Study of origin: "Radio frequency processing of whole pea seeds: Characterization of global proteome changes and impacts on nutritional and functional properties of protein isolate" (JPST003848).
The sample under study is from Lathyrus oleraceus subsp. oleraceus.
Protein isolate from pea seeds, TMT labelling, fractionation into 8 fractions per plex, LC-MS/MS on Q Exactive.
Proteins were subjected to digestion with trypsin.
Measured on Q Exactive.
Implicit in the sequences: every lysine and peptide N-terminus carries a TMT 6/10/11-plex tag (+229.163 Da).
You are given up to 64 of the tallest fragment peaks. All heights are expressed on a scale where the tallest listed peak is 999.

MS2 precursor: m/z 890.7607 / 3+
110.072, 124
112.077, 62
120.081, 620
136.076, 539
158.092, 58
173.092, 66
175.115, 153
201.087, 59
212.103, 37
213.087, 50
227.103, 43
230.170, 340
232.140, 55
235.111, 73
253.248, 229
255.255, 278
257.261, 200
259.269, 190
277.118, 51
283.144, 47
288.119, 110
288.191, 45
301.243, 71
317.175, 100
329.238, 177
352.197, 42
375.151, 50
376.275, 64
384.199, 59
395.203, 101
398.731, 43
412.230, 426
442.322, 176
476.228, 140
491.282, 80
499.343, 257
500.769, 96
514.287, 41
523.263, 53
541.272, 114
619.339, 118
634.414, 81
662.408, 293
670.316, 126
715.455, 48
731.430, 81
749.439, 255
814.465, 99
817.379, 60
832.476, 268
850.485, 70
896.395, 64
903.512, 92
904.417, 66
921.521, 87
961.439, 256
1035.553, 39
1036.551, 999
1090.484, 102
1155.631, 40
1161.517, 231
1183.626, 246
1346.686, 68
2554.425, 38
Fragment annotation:
m/z 232.140: y2
m/z 476.228: y4
m/z 329.238: b1
m/z 442.322: b2
m/z 499.343: b3
m/z 662.408: b4
m/z 749.439: b5
m/z 850.485: b6
m/z 921.521: b7
m/z 1036.551: b8
m/z 1183.626: b9
m/z 1346.686: b10
m/z 158.092: y1-NH3
m/z 412.230: y4-CH4SO
m/z 541.272: y5-CH4SO
m/z 670.316: y6-CH4SO
m/z 817.379: y7-CH4SO
m/z 904.417: y8-CH4SO
m/z 961.439: y9-CH4SO
m/z 1090.484: y10-CH4SO
m/z 1161.517: y11-CH4SO
m/z 731.430: b5-H2O
m/z 832.476: b6-H2O
m/z 903.512: b7-H2O
m/z 301.243: a1
m/z 634.414: a4
m/z 1155.631: a9
m/z 173.092: internal TA
m/z 201.087: internal AE
m/z 227.103: internal EP
m/z 277.118: internal FE
m/z 288.119: internal TAD
m/z 375.151: internal STAD
m/z 120.081: imm(F)
m/z 136.076: imm(Y)
m/z 230.170: cleaved tag
Best candidate: VLGYSTADFYVAEGSFEEPM[+15.9949]GR
Certainty: 99%
Lower-ranked matches: n/a
PTMs: oxidation on M20 | Elemental formula: C117[13C]4H177N26[15N]O39S | Calculated monoisotopic mass: 2669.2522 Da | Share of listed intensity explained: 72% | Species: Pisum sativum